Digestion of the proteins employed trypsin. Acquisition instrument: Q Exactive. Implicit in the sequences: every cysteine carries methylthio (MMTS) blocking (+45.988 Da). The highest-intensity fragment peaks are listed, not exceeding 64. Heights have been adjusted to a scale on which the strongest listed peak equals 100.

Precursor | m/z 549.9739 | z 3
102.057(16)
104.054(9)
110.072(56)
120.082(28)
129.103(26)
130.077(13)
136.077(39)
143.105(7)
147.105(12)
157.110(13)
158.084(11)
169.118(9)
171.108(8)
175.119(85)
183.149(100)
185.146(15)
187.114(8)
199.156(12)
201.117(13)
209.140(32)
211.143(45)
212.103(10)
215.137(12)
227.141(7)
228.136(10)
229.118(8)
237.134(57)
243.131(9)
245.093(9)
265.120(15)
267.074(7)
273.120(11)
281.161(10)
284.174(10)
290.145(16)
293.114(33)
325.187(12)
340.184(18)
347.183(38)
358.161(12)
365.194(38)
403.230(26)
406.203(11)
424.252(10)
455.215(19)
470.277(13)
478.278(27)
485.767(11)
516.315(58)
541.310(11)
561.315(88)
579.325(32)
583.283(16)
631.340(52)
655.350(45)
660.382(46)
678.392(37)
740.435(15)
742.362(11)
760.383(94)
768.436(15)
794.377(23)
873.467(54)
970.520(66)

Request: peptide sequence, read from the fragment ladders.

Since the precursor at m/z 549.9739 has charge 3+, its neutral mass is 1646.900 Da.

y series, C-terminal end first, starting from the mass of water plus a proton (19.018):
y1 175.119: +156.101 = R
y2 290.145: +115.026 = D
y3 403.230: +113.085 = L/I
y4 516.315: +113.085 = L/I
y5 631.340: +115.025 = D
y6 760.383: +129.043 = E
y7 873.467: +113.084 = L/I
y8 970.520: +97.053 = P
What is left from the last y ion to MH+: 677.39 = an unassigned stretch

b ions read from the N-terminal end; the starting point is a proton (1.007):
b2 237.134: +236.127 = a gap, perhaps H + V
b3 365.194: +128.060 = Q
b4 478.278: +113.084 = L/I
b5 579.325: +101.047 = T
b6 678.392: +99.067 = V

So far the sequence reads <gap 236.127>QLTVPLEDLLDR, with masses in place of the unread parts. L = Leu or Ile.

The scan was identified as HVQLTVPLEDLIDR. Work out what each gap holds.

236.127 = HV (calculated 236.127)
Peptide mass: 1646.899 Da (calculated).

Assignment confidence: 99%
Labelled peaks: E immonium (102.057), H immonium (110.072), y1-H2O+ (157.110), y1+ (175.119), int(PL-CO) (183.149), a2+ (209.140), int(PL) (211.143), int(VQ) (228.136), int(DL) (229.118), b2+ (237.134), y2-NH3+ (273.120), b5-H2O++ (281.161), y2+ (290.145), b3-H2O+ (347.183), int(LED) (358.161), b3+ (365.194), y3+ (403.230), int(PLED) (455.215), b4+ (478.278), y8++ (485.767), y4+ (516.315), b5-H2O+ (561.315), b5+ (579.325), y5+ (631.340), b6-H2O+ (660.382), b6+ (678.392), y6+ (760.383), y7+ (873.467), y8+ (970.520)